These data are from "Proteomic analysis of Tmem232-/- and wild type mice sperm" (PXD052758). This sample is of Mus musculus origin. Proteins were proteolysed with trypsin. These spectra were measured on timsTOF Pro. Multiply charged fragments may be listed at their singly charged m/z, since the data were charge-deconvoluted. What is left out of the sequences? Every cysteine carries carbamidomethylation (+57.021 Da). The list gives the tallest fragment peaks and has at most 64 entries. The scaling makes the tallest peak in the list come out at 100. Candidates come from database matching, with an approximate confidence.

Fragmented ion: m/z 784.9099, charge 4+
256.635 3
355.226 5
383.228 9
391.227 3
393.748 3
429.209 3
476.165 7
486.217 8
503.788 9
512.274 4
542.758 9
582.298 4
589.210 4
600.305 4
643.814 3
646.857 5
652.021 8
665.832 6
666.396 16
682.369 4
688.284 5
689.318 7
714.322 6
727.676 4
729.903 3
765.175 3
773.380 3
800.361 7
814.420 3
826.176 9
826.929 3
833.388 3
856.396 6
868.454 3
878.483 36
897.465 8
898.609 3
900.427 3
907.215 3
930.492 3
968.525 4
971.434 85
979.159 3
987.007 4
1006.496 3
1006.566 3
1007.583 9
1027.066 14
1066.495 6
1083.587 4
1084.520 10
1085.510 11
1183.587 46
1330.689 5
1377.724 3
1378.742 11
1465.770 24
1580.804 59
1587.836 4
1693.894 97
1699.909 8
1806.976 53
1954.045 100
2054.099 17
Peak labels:
| m/z | ion |
|---|---|
| 666.396 | y6 |
| 391.227 | y7++ +D |
| 878.483 | y8 +P |
| 1006.566 | y9 +K |
| 503.788 | y9++ |
| 1378.742 | y13 |
| 1465.770 | y14 +S |
| 1580.804 | y15 +D |
| 1693.894 | y16 +I |
| 1806.976 | y17 +L |
| 1954.045 | y18 +F |
| 652.021 | y18+++ |
| 1027.066 | y19++ +V |
| 1083.587 | y20++ +I |
| 1377.724 | y26++ |
| 383.228 | b4 |
| 512.274 | b5 +E |
| 714.322 | b7 +SD |
| 856.396 | b9 +AA |
| 971.434 | b10 +D |
| 1084.520 | b11 +I |
| 1183.587 | b12 +V |
| 968.525 | y18-H2O++ |
| 1066.495 | b11-H2O |
Matches: {"PSVVESDAADIVFLIDSSDAVKPDGIAHIR": "confident"}
Explained intensity: 75% | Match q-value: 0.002 | Protein's organism: Mus musculus | Cleavage: one end was not made by the enzyme | Residues whose order the peaks leave open: P1-V4, S6-D7, S18-V21, G25-R30